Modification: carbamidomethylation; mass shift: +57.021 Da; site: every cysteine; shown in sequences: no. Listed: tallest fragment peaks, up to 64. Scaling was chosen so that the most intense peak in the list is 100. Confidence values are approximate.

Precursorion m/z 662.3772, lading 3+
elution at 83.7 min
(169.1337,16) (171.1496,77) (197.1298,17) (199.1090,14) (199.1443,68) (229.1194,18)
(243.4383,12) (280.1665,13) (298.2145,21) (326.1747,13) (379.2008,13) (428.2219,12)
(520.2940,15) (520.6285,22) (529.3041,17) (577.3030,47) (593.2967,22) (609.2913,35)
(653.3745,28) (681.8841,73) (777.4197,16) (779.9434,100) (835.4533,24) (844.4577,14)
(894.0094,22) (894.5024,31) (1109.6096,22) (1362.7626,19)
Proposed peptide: VVVEPVGPVGFKPETFRK [90%]
Monoisotopic mass: 1984.1146 Da; Share of listed intensity explained: 68%; Bond coverage: 7 of 17; Source protein: Large ribosomal subunit protein mL37 (MRPL37, Q9BZE1); Protein positions: 396-413; Neutral mass: 1984.110 Da; Order taken from the database: P5-V6, G7-V9, G10-K12, E14-K18
Marked peaks:
(169.1337,16)(int. PV-CO) (171.1496,77)(a2) (197.1298,17)(int. PV) (199.1090,14)(unassigned) (199.1443,68)(b2) (229.1194,18)(int. VE)
(243.4383,12)(unassigned) (280.1665,13)(unassigned) (298.2145,21)(b3) (326.1747,13)(int. VEP) (379.2008,13)(unassigned) (428.2219,12)(unassigned)
(520.2940,15)(unassigned) (520.6285,22)(unassigned) (529.3041,17)(unassigned) (577.3030,47)(unassigned) (593.2967,22)(unassigned) (609.2913,35)(unassigned)
(653.3745,28)(b13++) (681.8841,73)(y12++) (777.4197,16)(y6) (779.9434,100)(y14++) (835.4533,24)(y15-H2O++) (844.4577,14)(y15++)
(894.0094,22)(y16++) (894.5024,31)(unassigned) (1109.6096,22)(y9) (1362.7626,19)(y12)

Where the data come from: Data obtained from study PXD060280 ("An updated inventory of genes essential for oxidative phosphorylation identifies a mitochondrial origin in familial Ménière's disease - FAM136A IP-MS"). The analysed material came from Homo sapiens. Immunoprecipitates digested by SP3 on magnetic beads with trypsin, then SCX desalting. Label-free nanoLC on a C18 column with a 130 min gradient, run on an Orbitrap Exploris 480 with DDA and HCD fragmentation. The peptides come from proteins digested with trypsin. The measurements used Orbitrap Exploris 480 as the mass spectrometer and HCD for fragmentation.